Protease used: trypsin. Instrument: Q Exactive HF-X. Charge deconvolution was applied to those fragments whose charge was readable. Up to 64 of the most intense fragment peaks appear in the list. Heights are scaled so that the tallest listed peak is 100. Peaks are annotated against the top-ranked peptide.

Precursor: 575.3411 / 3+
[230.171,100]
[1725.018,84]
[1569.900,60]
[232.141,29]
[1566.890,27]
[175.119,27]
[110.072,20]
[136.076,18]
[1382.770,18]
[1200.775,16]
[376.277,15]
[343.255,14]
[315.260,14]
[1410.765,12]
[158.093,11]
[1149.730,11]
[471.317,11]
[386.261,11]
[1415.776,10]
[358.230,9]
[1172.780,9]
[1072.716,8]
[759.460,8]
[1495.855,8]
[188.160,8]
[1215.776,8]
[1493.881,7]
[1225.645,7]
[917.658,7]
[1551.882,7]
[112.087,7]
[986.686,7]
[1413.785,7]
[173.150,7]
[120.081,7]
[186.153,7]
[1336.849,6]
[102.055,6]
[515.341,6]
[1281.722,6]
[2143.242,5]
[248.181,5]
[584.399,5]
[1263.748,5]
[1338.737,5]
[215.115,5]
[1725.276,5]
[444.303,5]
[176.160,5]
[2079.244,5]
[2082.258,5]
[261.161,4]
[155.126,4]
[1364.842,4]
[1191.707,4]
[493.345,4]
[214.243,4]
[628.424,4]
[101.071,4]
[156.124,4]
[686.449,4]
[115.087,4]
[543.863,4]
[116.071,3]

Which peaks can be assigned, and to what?
  230.171 intact tag
  232.141 y2
  175.119 y1
  136.076 imm(Y)
  1200.775 b7
  343.255 b1
  315.260 a1
  158.093 y1-17
  1172.780 a7
  1072.716 b6
  112.087 imm(R-17)
  102.055 imm(E)
  515.341 b3
  215.115 y2-17
  444.303 b2
  493.345 b5^2+
  628.424 b4
  101.071 imm(Q)

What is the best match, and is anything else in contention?
[TMT6plex]-ITALK[TMT6plex]SQYEGR [0.99]